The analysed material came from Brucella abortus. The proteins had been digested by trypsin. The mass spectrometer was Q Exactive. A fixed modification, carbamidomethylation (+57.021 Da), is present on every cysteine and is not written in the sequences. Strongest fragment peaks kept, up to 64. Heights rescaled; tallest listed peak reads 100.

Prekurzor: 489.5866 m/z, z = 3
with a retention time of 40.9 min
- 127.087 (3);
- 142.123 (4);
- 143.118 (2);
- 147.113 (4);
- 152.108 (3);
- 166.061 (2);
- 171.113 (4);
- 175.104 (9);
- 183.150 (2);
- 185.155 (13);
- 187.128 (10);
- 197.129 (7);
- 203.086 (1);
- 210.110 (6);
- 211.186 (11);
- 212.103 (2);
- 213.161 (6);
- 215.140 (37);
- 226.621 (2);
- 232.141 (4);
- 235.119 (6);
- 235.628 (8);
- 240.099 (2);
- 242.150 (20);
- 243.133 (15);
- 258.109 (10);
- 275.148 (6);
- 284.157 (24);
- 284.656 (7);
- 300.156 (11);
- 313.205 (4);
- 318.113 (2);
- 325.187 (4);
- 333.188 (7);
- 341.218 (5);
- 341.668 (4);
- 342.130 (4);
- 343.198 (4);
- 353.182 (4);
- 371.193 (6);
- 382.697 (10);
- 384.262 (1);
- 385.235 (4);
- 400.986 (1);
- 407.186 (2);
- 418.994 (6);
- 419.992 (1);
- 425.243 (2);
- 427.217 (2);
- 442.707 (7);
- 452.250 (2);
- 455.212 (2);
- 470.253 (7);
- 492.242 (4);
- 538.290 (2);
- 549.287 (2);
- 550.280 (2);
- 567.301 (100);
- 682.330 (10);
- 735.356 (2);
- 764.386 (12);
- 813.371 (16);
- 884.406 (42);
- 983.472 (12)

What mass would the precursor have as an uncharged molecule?
In daltons, 1465.738, from (m/z − 1.00728) × 3.

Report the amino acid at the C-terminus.
That is arginine (R).

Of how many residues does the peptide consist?
Residue count: 14.

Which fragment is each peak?
232.141,y2
333.188,y3
470.253,y4
235.628,y4^2+
567.301,y5
284.157,y5^2+
682.330,y6
341.668,y6^2+
813.371,y7
407.186,y7^2+
884.406,y8
442.707,y8^2+
983.472,y9
492.242,y9^2+
243.133,b2
300.156,b3
371.193,b4
226.621,y4-H2O^2+
549.287,y5-H2O
550.280,y5-NH3
275.148,y5-H2O^2+
353.182,b4-H2O
215.140,a2
343.198,a4
143.118,internal-VA-CO
171.113,internal-VA
203.086,internal-AM
213.161,internal-LV
235.119,internal-PH
240.099,internal-EGA-H2O
242.150,internal-GAL
258.109,internal-EGA
318.113,internal-AMD
341.218,internal-GALV

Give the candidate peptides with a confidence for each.
#1 LEGALVAMDPHTGR 99%

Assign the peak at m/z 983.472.
m/z 983.472 = y9; the last 9 residues (VAMDPHTGR), charge 1+.